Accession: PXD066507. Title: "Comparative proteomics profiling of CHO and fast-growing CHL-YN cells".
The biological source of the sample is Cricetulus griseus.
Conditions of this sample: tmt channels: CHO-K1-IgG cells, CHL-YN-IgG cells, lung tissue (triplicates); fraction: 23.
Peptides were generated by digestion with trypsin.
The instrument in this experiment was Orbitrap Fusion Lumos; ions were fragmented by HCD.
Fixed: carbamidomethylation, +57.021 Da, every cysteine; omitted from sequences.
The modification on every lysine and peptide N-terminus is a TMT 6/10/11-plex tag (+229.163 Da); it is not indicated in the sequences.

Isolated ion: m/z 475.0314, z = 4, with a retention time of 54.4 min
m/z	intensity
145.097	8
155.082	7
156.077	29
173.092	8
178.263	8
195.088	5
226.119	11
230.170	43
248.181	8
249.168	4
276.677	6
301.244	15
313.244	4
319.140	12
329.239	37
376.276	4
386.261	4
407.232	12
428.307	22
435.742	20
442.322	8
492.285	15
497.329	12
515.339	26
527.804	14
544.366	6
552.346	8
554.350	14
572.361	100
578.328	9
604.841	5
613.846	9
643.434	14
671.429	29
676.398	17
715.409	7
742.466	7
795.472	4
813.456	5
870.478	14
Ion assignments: 145.097: int AT-CO | 155.082: int AT-H2O | 156.077: y(1)+ | 173.092: int AT | 195.088: int GH | 230.170: whole tag | 301.244: a(1)+ | 319.140: y(2)+ | 329.239: b(1)+ | 407.232: y(4)++ | 428.307: b(2)+ | 435.742: y(5)++ | 492.285: y(6)++ | 497.329: b(3)-H2O+ | 515.339: b(3)+ | 527.804: y(7)++ | 544.366: a(4)+ | 552.346: int GHK | 554.350: b(4)-H2O+ | 572.361: b(4)+ | 578.328: y(8)++ | 604.841: y(9)-H2O++ | 613.846: y(9)++ | 643.434: a(5)+ | 671.429: b(5)+ | 676.398: y(3)+ | 715.409: int GHKY | 742.466: b(6)+ | 813.456: y(4)+ | 870.478: y(5)+
Top candidate: VVSGVATALGHKYH
Reliability: 0.99
Alternative assignments: none in contention
Mods: only the fixed ones
Chemical formula: C81[13C]8H143N21[15N]2O22
Precursor mass error: -1.2 ppm
Explained intensity: 90%
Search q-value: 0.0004
Neutral mass: 1896.096 Da